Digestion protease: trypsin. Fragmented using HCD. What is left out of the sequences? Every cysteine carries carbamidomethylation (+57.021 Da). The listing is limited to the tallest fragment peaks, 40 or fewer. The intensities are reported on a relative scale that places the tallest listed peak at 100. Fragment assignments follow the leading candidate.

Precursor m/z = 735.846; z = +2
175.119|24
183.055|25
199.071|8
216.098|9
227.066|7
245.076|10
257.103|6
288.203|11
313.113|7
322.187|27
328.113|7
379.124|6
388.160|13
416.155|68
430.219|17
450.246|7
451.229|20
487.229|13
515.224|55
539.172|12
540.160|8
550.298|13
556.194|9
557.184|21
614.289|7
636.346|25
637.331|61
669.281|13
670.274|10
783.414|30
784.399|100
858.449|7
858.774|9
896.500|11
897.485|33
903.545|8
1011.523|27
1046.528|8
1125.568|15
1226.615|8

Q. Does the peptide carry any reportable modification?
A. Yes, it is modified: deamidation on Q10.

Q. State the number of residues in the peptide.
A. 12 residues.

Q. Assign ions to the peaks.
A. y1 +R = 175.119; y2 +F = 322.187; y3 +Q(+0.98) = 451.229; y4 +V = 550.298; y5 +S = 637.331; y6 +F = 784.399; y7 +L = 897.485; y8 +N = 1011.523; y9 +N = 1125.568; y10 +T = 1226.615; b2 +ED = 245.076; b2-H2O = 227.066; b3-H2O = 328.113; b5-H2O = 556.194; b5-NH3 = 557.184; b6-H2O = 669.281; b6-NH3 = 670.274; internal-TN = 216.098

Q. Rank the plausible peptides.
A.
1. EDTNNLFSVQ(+0.98)FR, probability 99%

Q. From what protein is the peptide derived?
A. Presequence protease, mitochondrial (PITRM1, Q5JRX3), residues 82 to 93.

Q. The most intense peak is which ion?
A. m/z 784.399: y6, the last 6 residues (FSVQFR), charge 1+.

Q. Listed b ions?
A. b2.

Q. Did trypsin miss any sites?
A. Missed sites: 0.